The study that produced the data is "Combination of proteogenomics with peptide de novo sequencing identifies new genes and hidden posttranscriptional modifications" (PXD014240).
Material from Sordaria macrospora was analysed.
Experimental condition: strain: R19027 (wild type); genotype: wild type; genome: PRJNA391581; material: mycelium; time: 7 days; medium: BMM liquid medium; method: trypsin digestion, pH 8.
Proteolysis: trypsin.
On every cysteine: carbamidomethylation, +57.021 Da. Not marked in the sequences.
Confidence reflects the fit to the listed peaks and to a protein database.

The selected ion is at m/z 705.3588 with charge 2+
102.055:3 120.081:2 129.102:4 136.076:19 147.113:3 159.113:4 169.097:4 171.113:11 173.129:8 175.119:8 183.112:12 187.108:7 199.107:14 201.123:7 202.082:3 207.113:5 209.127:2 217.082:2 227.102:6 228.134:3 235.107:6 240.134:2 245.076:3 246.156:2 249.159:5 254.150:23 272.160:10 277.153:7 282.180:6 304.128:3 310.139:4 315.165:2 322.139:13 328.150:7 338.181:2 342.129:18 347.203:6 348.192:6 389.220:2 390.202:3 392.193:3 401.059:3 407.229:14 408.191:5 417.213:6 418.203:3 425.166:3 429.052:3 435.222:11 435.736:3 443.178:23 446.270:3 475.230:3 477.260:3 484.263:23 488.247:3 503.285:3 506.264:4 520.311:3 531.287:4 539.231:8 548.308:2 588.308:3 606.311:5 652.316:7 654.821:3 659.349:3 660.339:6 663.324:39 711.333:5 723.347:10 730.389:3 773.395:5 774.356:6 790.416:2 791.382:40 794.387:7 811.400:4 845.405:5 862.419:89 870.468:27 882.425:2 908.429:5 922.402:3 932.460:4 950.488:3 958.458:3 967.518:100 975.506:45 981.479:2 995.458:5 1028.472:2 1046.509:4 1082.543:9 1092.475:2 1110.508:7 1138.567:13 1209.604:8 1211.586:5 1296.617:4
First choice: LSAYLAQGCVTAR 90%
Error: -7.3 ppm | Share of listed intensity explained: 47% | Cleavages seen: 10 of 12 | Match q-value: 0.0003 | Taxon: Sordaria macrospora | Order not fixed by the main ion series: L1-S2, G8-C9
Assigned peaks: 175.119: y1 | 246.156: y2 | 347.203: y3 | 446.270: y4 | 663.324: y6 | 791.382: y7 | 862.419: y8 | 975.506: y9 | 1138.567: y10 | 1209.604: y11 | 201.123: b2 | 272.160: b3 | 435.222: b4 | 548.308: b5 | 774.356: y7-17 | 183.112: b2-18 | 254.150: b3-18 | 417.213: b4-18 | 173.129: a2 | 407.229: a4 | 520.311: a5 | 207.113: int. AY-28 | 235.107: int. AY | 249.159: int. YL-28 | 277.153: int. YL | 304.128: int. SAY-18 | 322.139: int. SAY | 348.192: int. AYL | 136.076: Y immonium